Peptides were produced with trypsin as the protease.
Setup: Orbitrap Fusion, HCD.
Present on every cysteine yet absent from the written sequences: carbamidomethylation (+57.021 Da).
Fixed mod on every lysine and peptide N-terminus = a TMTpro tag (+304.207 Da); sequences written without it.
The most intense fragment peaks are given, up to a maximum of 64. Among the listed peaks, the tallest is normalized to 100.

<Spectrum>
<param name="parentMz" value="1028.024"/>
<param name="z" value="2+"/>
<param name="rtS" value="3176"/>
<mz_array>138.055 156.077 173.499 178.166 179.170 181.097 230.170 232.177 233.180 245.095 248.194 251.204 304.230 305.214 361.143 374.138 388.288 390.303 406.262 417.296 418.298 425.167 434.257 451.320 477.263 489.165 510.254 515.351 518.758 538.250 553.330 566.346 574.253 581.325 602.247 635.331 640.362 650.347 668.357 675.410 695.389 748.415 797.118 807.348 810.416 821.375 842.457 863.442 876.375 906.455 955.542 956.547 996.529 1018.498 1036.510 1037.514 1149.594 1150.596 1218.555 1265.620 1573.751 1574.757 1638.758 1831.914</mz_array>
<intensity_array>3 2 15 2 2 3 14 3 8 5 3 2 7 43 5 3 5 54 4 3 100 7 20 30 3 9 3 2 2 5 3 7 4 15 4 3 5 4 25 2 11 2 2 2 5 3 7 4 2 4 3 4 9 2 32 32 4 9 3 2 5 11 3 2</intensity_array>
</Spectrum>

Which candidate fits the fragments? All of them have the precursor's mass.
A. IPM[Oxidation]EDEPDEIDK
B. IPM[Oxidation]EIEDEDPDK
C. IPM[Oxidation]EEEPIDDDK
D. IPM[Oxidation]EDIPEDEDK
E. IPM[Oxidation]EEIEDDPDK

IPM[Oxidation]EDIPEDEDK (D).

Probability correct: 99%
Ion assignments:
mz,ion
451.32,y1
566.35,y2
695.39,y3
810.42,y4
1036.51,y6
518.76,y6(2+)
1149.59,y7
418.30,b1
515.35,b2
906.46,b5
1018.50,y6-18
1573.75,y11-64
842.46,b5-64
955.54,b6-64
390.30,a1
245.10,PM[Oxidation] internal
374.14,PM[Oxidation]E internal
489.17,PM[Oxidation]ED internal
602.25,PM[Oxidation]EDI internal
305.21,cleaved tag
956.55,b6-64 iso1
1037.51,y6 iso1